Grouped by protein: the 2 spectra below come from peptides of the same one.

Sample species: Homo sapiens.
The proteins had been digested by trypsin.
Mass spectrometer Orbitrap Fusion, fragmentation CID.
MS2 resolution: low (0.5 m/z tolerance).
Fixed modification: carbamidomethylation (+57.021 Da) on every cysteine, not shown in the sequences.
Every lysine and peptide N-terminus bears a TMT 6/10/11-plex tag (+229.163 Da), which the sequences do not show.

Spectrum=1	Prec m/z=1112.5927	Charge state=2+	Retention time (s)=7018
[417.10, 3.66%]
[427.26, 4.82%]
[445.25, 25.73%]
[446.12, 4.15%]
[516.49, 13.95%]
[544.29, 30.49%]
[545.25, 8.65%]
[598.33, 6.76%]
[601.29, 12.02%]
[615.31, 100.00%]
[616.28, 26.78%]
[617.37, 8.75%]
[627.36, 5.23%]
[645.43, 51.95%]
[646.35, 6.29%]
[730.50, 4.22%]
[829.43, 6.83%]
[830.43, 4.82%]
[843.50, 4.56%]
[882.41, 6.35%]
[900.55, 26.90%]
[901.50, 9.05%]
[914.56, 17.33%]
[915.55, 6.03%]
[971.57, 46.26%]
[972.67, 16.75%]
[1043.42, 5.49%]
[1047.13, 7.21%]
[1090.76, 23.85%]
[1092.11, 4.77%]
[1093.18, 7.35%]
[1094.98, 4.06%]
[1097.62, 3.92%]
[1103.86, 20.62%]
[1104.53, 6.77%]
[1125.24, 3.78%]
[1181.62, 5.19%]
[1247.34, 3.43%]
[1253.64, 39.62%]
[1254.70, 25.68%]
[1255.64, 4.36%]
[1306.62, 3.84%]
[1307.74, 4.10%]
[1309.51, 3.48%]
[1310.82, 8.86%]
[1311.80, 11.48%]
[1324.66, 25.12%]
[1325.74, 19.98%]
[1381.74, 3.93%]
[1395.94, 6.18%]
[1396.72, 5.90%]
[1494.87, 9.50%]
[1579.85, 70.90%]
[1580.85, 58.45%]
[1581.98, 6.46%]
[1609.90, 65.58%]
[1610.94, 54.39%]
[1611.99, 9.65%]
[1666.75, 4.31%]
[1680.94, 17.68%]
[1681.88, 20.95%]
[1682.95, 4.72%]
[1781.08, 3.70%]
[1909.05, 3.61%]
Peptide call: SQVTPSAAPLEALDGGTGPAR 0.99
Peak labels:
b2-H2O: 427.26
b2: 445.25
b2 M+1: 446.12
a3: 516.49
b3: 544.29
b3 M+1: 545.25
y7-NH3: 598.33
y7: 615.31
y7 M+1: 616.28
b4: 645.43
b4 M+1: 646.35
y8: 730.50
b6: 829.43
y9: 843.50
b7-H2O: 882.41
b7: 900.55
b7 M+1: 901.50
y10: 914.56
y10 M+1: 915.55
b8: 971.57
b8 M+1: 972.67
y11: 1043.42
parent-H2O^2: 1103.86
b10: 1181.62
y13: 1253.64
y13 M+1: 1254.70
y14-H2O: 1306.62
y14-NH3: 1307.74
b11: 1310.82
y14: 1324.66
y14 M+1: 1325.74
b12: 1381.74
b13: 1494.87
y17: 1579.85
y17 M+1: 1580.85
b14: 1609.90
b14 M+1: 1610.94
y18: 1680.94
y18 M+1: 1681.88

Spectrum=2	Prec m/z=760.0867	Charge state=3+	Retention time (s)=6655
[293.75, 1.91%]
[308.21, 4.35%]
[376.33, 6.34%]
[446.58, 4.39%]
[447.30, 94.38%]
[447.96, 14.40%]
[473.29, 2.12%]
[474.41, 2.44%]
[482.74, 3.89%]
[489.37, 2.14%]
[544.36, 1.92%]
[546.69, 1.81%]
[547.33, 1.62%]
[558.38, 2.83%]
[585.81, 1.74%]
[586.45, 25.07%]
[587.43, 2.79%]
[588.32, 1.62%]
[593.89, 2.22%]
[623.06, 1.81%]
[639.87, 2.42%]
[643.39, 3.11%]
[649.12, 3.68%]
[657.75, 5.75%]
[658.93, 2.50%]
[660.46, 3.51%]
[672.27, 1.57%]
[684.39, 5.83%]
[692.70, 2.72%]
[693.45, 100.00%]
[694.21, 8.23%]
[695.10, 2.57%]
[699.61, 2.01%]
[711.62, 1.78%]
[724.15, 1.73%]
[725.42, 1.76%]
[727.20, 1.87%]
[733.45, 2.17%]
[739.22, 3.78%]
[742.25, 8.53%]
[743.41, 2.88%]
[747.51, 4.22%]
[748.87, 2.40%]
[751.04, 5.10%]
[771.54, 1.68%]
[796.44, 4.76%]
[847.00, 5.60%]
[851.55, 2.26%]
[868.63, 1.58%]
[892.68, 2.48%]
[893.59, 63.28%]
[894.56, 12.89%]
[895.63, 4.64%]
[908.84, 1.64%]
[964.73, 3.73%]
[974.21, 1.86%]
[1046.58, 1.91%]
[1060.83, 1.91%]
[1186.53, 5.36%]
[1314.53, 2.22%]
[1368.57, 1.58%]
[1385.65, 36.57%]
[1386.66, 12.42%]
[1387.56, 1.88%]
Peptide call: EGGAVGGQDGEQAPPLPIK 0.99
Peak labels:
y1: 376.33
y6^2: 447.30
b3: 473.29
y2: 489.37
y3: 586.45
y3 M+1: 587.43
b11^2: 593.89
y10^2: 639.87
b5: 643.39
b12^2: 657.75
b13-H2O^2: 684.39
b13^2: 693.45
y4: 699.61
b14^2: 742.25
y5: 796.44
b16^2: 847.00
y6: 893.59
y6 M+1: 894.56
y7: 964.73
b11: 1186.53
b12: 1314.53
b13: 1385.65
b13 M+1: 1386.66

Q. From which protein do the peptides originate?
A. Low-density lipoprotein receptor-related protein 10 (LRP10, Q7Z4F1).

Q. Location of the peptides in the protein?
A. SQVTPSAAPLEALDGGTGPAR (580-600), EGGAVGGQDGEQAPPLPIK (601-619).

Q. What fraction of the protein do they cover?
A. The peptides cover 40 of the 713 residues, i.e. 6%.